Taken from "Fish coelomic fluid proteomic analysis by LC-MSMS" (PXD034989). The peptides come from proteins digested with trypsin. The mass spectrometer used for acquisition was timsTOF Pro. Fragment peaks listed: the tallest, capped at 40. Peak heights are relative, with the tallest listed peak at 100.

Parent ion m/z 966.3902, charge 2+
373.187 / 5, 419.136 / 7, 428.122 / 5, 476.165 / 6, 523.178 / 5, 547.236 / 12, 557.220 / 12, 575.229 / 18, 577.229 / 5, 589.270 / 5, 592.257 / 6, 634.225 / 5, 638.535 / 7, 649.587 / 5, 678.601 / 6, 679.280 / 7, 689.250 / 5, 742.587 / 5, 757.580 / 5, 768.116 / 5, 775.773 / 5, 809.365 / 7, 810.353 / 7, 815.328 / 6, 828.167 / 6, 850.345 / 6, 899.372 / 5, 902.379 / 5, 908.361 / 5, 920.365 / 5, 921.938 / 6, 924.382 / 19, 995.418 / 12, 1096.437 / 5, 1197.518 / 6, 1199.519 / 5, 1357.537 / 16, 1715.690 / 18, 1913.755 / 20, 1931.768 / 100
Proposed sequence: TDSDGVC(cam)TTADC(cam)TQSASR (90%)
Modifications: carbamidomethylation on C7 and carbamidomethylation on C12
Calculated monoisotopic mass: 1930.7633 Da
Share of listed intensity explained: 60%
Neutral mass: 1930.766 Da
Stretches of unproven order: T1-D2, S3-D4, C12-R18
Fragment annotation: {"419.14": "b4", "476.17": "b5", "547.24": "a6", "557.22": "b6-H2O", "575.23": "b6", "679.28": "y12++", "809.37": "y7", "924.38": "y8", "995.42": "y9", "1197.52": "y11", "1357.54": "y12", "1715.69": "y16", "1931.77": "precursor"}